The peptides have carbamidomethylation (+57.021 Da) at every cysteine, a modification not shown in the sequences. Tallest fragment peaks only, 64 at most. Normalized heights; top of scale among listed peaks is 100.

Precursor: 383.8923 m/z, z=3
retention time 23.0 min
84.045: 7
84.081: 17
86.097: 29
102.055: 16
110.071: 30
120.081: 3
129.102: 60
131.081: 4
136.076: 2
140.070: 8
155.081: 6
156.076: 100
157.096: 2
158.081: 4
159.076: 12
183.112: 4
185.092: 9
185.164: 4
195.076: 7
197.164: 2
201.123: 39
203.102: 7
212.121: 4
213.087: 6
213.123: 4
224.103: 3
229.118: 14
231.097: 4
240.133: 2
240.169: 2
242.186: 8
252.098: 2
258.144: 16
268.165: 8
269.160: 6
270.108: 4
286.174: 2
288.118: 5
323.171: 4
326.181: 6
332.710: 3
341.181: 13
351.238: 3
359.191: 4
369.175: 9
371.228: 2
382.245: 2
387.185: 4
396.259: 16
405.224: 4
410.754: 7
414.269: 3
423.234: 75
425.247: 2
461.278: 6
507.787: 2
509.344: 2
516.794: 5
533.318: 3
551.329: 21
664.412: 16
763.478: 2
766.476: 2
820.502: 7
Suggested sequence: VETGVIKPGIH, 99%
Chemical formula: C52H88N14O15
Calculated mass: 1148.6554 Da
Bonds covered: 9 of 10
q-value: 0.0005
Organism: Phaeodactylum tricornutum
Neutral mass: 1148.655 Da
Ions assigned: imm E-H2O = 84.045, imm K-NH3 = 84.081, imm L/I = 86.097, imm E = 102.055, imm H = 110.071, internal-GV-CO = 129.102, internal-TG-CO = 131.081, internal-PG = 155.081, y1+ = 156.076, internal-GV = 157.096, internal-TG = 159.076, a2+ = 201.123, internal-ET-CO = 203.102, y4++ = 212.121, internal-ET-H2O = 213.087, b2+ = 229.118, internal-ET = 231.097, internal-TGV-H2O = 240.133, internal-IK = 242.186, internal-TGV = 258.144, internal-PGI = 268.165, y2+ = 269.160, internal-ETG-H2O = 270.108, internal-ETG = 288.118, y3+ = 326.181, y6++ = 332.710, a4+ = 359.191, b4-H2O+ = 369.175, internal-TGVI = 371.228, y7++ = 382.245, b4+ = 387.185, internal-IKPG = 396.259, y4-H2O+ = 405.224, y8++ = 410.754, y4+ = 423.234, y9++ = 461.278, y10-H2O++ = 516.794, y5+ = 551.329, y6+ = 664.412, y7+ = 763.478, y8+ = 820.502

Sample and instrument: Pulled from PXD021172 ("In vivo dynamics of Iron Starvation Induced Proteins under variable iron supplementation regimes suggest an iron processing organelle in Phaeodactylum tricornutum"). The sample was obtained from Phaeodactylum tricornutum. Protein digestion was performed with trypsin. These spectra were measured on Q Exactive Plus.